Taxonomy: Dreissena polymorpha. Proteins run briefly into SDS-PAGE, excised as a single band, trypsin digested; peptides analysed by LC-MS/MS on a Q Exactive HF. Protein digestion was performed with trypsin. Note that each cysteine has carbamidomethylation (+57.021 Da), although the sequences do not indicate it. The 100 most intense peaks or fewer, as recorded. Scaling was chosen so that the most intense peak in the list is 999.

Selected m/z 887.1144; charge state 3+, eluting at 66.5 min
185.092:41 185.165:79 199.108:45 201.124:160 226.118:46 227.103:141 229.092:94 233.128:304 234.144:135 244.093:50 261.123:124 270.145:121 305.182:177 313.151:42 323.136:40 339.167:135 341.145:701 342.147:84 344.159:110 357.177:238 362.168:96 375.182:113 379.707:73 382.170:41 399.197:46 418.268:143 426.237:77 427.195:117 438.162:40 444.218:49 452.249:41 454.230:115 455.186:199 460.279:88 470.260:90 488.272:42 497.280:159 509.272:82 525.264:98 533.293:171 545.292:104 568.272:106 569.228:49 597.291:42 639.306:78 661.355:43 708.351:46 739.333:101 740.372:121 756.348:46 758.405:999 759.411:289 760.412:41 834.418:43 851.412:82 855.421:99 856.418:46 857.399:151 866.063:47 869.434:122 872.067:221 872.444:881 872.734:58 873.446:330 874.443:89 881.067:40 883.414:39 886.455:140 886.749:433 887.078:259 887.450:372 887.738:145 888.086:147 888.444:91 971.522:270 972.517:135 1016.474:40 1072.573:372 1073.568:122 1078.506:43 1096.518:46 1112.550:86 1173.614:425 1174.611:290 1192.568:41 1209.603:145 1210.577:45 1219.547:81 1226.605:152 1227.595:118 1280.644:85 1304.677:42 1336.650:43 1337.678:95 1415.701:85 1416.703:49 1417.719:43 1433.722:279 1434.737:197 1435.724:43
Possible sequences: {"LSSSIGINNPENPYTTVNPQDIASK": "99%"}
Mods: none; Theoretical neutral mass: 2658.3137 Da; Mass error: +2.9 ppm; Share of listed intensity explained: 67%; Cleavages seen: 17 of 24; From protein: F-actin cross-linking protein (DPMN_090261, A0A9D4KXE1); Protein's organism: Dreissena polymorpha; Neutral mass: 2658.321 Da; Order not shown by the fragments: L1-S2, I7-E11, S24-K25
Fragment annotation: internal PE-CO = 199.108, b2 = 201.124, internal PQ = 226.118, internal PE = 227.103, internal NN = 229.092, internal PY-CO = 233.128, y2 = 234.144, internal EN = 244.093, internal PY = 261.123, b3-H2O = 270.145, y3 = 305.182, internal NPE-H2O = 323.136, internal NPE = 341.145, internal NPE iso1 = 342.147, internal PYT-H2O = 344.159, b4-H2O = 357.177, internal PYT = 362.168, b4 = 375.182, y7++ = 379.707, internal GINN = 399.197, y4 = 418.268, internal PQDI = 454.230, internal NNPE = 455.186, a5 = 460.279, b5-H2O = 470.260, b5 = 488.272, internal PQDIA = 525.264, y5 = 533.293, b6 = 545.292, y6 = 661.355, y13-H2O++ = 708.351, y7 = 758.405, y7 iso1 = 759.411, y7 iso2 = 760.412, y8-NH3 = 855.421, y8-NH3 iso1 = 856.418, b9-NH3 = 869.434, y8 = 872.444, y8 iso1 = 873.446, y8 iso2 = 874.443, y9 = 971.522, y9 iso1 = 972.517, y10 = 1072.573, y10 iso1 = 1073.568, b11 = 1112.550, y11 = 1173.614, y11 iso1 = 1174.611, b12 = 1226.605, y12 = 1336.650, y13-H2O = 1415.701, y13-H2O iso1 = 1416.703, y13 = 1433.722, y13 iso1 = 1434.737